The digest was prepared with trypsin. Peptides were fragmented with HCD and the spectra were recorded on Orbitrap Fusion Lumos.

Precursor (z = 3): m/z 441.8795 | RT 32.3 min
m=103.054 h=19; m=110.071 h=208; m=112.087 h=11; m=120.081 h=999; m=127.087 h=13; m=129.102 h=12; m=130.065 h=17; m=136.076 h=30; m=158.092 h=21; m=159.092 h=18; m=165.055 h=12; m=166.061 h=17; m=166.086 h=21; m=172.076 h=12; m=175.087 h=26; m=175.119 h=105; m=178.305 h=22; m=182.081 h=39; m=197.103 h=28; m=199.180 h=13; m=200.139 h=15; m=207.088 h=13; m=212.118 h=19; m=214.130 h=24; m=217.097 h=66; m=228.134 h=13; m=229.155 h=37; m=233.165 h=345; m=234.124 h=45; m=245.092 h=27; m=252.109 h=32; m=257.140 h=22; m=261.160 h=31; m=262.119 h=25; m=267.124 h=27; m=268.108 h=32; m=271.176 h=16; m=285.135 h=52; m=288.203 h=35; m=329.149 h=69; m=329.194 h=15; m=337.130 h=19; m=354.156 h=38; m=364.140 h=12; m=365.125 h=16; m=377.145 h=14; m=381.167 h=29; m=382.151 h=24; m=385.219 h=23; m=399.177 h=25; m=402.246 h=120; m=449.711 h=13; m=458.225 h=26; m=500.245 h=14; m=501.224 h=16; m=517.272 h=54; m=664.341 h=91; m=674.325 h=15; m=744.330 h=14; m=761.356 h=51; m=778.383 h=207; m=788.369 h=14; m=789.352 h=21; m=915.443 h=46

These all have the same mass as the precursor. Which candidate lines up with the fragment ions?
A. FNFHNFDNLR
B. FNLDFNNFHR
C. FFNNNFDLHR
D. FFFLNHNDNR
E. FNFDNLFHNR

A, that is, FNFHNFDNLR. Matched b and y ions stand at 9 for A, 2 for B, 3 for C, 1 for D and 4 for E.

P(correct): 0.99
Fragment matches:
| m/z | ion |
|---|---|
| 175.119 | y_1 |
| 288.203 | y_2 |
| 402.246 | y_3 |
| 517.272 | y_4 |
| 664.341 | y_5 |
| 778.383 | y_6 |
| 915.443 | y_7 |
| 458.225 | y_7(2+) |
| 262.119 | b_2 |
| 158.092 | y_1-17 |
| 271.176 | y_2-17 |
| 385.219 | y_3-17 |
| 500.245 | y_4-17 |
| 761.356 | y_6-17 |
| 449.711 | y_7-17(2+) |
| 245.092 | b_2-17 |
| 789.352 | b_6-18 |
| 234.124 | a_2 |
| 200.139 | internal NL-28 |
| 228.134 | internal NL |
| 252.109 | internal HN |
| 257.140 | internal FH-28 |
| 285.135 | internal FH |
| 377.145 | internal NFD |
| 399.177 | internal NFH |
| 110.071 | imm. H |
| 112.087 | imm. R-17 |
| 120.081 | imm. F |